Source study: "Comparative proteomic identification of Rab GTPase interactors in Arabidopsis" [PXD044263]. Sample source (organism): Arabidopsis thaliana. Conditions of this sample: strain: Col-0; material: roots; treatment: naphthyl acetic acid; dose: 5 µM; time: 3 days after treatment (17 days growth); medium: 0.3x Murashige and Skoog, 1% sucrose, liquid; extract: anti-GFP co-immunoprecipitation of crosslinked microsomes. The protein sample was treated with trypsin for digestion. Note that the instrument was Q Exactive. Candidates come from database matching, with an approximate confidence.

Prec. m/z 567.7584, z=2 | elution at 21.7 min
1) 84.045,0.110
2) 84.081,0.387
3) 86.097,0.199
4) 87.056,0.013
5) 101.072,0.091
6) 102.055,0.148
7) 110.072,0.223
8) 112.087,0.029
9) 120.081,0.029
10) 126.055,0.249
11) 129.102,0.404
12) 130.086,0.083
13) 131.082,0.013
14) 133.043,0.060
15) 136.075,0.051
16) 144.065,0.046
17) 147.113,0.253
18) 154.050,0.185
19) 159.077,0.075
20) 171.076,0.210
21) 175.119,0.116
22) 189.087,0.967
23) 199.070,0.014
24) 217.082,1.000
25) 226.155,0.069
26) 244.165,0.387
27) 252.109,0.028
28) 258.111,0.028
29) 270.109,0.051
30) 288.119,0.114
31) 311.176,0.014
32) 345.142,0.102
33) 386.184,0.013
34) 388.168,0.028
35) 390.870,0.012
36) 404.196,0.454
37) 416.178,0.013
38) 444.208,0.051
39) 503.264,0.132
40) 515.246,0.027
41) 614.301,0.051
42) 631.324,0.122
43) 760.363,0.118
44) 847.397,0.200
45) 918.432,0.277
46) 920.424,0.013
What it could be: {"SEASEQVC[+57.0215]PK": 0.99}
PTMs: carbamidomethylation on C8
Formula: C45H75N13O19S
Theoretical neutral mass: 1133.5023 Da
Precursor mass error: -0.0 ppm
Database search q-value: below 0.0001
Observed mass: 1133.502 Da
Stretches of unproven order: S1-E2
Fragment ions: 147.113 (y1+), 244.165 (y2+), 404.196 (y3+), 503.264 (y4+), 631.324 (y5+), 760.363 (y6+), 847.397 (y7+), 918.432 (y8+), 217.082 (b2+), 288.119 (b3+), 129.102 (y1-H2O+), 130.086 (y1-NH3+), 226.155 (y2-H2O+), 386.184 (y3-H2O+), 614.301 (y5-NH3+), 199.070 (b2-H2O+), 270.109 (b3-H2O+), 189.087 (a2+), 131.082 (int AS-CO), 159.077 (int AS), 345.142 (int SEQ), 416.178 (int ASEQ), 444.208 (int SEQV), 84.045 (E-H2O immonium), 84.081 (K-NH3 immonium), 101.072 (Q immonium), 102.055 (E immonium), 133.043 (C(cam) immonium)